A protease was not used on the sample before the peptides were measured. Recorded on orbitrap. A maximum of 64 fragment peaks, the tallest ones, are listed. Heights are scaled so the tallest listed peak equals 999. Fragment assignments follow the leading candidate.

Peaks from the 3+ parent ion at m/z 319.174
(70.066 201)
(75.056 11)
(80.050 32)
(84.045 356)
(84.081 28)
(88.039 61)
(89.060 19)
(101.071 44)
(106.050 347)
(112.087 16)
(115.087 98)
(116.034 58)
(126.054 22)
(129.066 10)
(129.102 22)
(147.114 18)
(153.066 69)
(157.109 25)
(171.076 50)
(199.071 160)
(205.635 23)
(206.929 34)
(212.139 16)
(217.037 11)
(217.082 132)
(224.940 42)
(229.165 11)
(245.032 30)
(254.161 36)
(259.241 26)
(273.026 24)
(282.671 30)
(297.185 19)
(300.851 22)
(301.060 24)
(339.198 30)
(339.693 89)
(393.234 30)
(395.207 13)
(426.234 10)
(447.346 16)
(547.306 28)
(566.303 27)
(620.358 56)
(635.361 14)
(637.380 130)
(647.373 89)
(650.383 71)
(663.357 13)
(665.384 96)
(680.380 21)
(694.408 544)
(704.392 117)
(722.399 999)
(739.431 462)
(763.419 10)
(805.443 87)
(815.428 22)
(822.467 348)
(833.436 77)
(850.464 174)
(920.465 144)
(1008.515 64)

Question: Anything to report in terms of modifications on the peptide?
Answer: No modifications to list.

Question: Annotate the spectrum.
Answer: 106.050 [y1+], 254.161 [b2+], 205.635 [b3++], 282.671 [b5++], 665.384 [b6+], 722.399 [b7+], 850.464 [b8+], 88.039 [y1-H2O+], 217.082 [y2-NH3+], 393.234 [b3-NH3+], 547.306 [b5-NH3+], 647.373 [b6-H2O+], 704.392 [b7-H2O+], 833.436 [b8-NH3+], 694.408 [a7+], 822.467 [a8+], 566.303 [int. PRPGTG], 70.066 [P immonium], 84.045 [Q-NH3 immonium], 101.071 [Q immonium], 112.087 [R-NH3 immonium]

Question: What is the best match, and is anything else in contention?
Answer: RPRPGTGQS
Assignment confidence: 0.99

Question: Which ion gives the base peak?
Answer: The signal at m/z 722.399 is annotated b7+: the first 7 residues (RPRPGTG), charge 1+.

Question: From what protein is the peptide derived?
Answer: PDZ and LIM domain protein 7 (PDLIM7, Q9NR12), residues 156 to 164.

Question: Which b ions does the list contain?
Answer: b2, b3, b5, b6, b7 and b8.